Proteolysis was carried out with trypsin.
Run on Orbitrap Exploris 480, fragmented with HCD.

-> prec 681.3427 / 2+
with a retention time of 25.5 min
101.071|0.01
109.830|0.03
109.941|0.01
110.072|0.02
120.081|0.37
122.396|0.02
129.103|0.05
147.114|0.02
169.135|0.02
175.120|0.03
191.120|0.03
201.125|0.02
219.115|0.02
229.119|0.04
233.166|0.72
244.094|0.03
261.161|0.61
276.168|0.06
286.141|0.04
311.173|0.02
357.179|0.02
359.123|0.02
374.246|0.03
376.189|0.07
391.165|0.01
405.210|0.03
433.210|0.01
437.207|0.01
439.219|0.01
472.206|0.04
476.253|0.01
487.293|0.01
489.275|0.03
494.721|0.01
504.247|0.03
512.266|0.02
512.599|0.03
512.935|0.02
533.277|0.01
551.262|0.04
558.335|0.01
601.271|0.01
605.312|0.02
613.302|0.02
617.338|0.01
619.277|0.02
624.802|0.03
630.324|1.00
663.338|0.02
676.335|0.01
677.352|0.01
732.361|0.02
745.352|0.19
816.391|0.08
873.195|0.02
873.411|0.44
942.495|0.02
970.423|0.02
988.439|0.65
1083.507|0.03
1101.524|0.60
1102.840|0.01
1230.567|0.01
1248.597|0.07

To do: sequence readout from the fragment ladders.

Neutral mass 1360.671 Da (precursor m/z 681.3427, 2+).

From the C-terminus, the y series, with water plus one proton (19.018) as its origin:
y1 175.120: +156.102 = R
y2 276.168: +101.048 = T
y3 405.210: +129.042 = E
y5 630.324: +225.114 = a gap that fits P + Q (order open)
y6 745.352: +115.028 = D
y7 816.391: +71.039 = A
y8 873.411: +57.020 = G
y9 988.439: +115.028 = D
y10 1101.524: +113.085 = L/I
y11 1248.597: +147.073 = F
How far from the last y ion to MH+? 113.08 = L/I

b fragments, read from the N-terminus, starting with one proton (1.007):
b2 261.161: +260.154 = a gap that fits F + L/I (order open)
b3 374.246: +113.085 = L/I
b4 489.275: +115.029 = D
b? 617.338: +128.063 = a gap that fits Q, or A + G (order open)
b? 732.361: +115.023 = D

These steps get as far as LFLDGAD[225.114]ETR, leaving the gaps open. Any L could be I.

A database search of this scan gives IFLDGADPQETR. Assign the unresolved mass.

225.114: PQ, 225.111 by calculation
Peptide mass: 1360.662 Da (calculated).

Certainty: 0.99
Fragment assignments:
101.071: immonium Q
120.081: immonium F
175.120: y1
201.125: int LD-CO
229.119: int LD
233.166: a2
244.094: int DGA
261.161: b2
276.168: y2
286.141: int LDG
357.179: int LDGA
359.123: int DGAD
374.246: b3
376.189: int FLD
405.210: y3
433.210: int FLDG
437.207: y8^2
489.275: b4
494.721: y9^2
551.262: y10^2
613.302: y5-NH3
617.338: b6
624.802: y11^2
630.324: y5
732.361: b7
745.352: y6
816.391: y7
873.411: y8
970.423: y9-H2O
988.439: y9
1083.507: y10-H2O
1101.524: y10
1248.597: y11